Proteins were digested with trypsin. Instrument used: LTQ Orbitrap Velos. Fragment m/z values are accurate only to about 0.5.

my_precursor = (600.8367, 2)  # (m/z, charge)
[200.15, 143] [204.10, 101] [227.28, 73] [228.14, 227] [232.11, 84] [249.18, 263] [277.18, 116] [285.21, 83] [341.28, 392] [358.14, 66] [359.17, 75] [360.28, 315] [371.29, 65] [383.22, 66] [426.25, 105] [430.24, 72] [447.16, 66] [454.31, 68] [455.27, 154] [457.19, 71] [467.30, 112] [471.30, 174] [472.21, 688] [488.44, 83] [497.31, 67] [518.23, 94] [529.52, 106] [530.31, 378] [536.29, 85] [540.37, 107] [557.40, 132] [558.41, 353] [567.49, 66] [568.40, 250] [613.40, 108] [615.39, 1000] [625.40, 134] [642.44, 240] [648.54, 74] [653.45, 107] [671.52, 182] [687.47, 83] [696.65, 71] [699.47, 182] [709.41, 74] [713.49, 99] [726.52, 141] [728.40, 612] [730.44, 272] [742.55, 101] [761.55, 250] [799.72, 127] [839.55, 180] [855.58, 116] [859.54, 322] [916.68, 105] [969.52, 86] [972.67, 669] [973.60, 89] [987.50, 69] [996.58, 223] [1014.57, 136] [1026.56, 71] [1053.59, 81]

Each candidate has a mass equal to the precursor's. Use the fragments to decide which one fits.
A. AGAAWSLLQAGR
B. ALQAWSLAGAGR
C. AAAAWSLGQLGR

Chosen: C (AAAAWSLGQLGR). A count of matched b and y ions gives 5 for A, 4 for B and 13 for C.

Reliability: strong
Peak identities: {"232.11": "y2", "530.31": "y5", "730.44": "y7", "916.68": "y8", "987.50": "y9", "285.21": "b4", "471.30": "b5", "558.41": "b6", "671.52": "b7", "728.40": "b8", "969.52": "b10", "1026.56": "b11", "455.27": "y4-H2O", "454.31": "b5-NH3", "540.37": "b6-H2O", "653.45": "b7-H2O"}